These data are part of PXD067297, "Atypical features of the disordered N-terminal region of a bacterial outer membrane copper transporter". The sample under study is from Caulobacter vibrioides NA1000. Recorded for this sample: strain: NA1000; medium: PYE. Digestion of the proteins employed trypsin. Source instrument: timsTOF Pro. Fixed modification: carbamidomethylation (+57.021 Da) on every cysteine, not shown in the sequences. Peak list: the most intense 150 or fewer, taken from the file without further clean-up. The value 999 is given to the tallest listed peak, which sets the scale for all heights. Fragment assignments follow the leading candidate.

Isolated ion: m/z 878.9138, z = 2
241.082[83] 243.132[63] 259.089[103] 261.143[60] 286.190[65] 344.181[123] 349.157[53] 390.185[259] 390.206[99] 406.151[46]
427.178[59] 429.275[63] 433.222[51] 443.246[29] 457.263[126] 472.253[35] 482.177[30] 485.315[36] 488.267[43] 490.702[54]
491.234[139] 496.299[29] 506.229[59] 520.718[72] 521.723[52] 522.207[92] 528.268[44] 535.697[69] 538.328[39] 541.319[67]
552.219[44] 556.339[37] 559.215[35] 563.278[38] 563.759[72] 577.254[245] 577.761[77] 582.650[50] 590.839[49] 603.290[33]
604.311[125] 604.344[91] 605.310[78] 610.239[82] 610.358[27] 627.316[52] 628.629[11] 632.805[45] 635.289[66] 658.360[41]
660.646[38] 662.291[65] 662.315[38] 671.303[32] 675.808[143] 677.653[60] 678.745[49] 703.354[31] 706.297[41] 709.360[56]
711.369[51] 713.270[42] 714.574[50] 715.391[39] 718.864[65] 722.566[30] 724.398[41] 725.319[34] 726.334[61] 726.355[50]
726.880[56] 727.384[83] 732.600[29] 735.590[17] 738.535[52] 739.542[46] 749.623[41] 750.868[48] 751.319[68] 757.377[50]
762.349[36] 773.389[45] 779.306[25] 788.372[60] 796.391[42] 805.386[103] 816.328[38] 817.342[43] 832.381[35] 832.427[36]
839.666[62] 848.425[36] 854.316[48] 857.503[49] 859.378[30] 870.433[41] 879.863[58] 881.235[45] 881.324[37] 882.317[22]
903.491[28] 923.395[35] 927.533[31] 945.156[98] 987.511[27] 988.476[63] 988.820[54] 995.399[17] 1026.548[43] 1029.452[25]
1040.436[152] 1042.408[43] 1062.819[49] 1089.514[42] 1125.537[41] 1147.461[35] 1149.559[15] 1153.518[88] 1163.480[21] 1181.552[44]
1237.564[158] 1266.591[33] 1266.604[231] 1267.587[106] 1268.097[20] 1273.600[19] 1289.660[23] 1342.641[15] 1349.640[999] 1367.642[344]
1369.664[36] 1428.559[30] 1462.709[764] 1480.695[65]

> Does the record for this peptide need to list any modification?
No, there is none to report.

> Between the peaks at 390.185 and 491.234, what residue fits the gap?
Gap: 101.049 | Match: threonine (T) | Residue mass: 101.048

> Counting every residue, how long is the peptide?
It has 15 residues.

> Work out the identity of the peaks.
y3	390.185
y4	491.234
y5	604.311
y7	832.427
b4	482.177
b5	610.239
b9	1040.436
b9^2	520.718
b10	1153.518
b10^2	577.254
b11	1266.604
b12	1367.642
b14^2	805.386
y2-H2O	259.089
b6-NH3	706.297
b12-H2O	1349.640
b12-NH3^2	675.808
b13-H2O	1462.709
b14-H2O^2	796.391
internal-IE	243.132
internal-TIE	344.181
internal-LTIE	457.263
b10^2 iso1	577.761
y5 iso1	605.310

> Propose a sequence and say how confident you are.
SHPCQIMADILTIEE
Conf.: 99%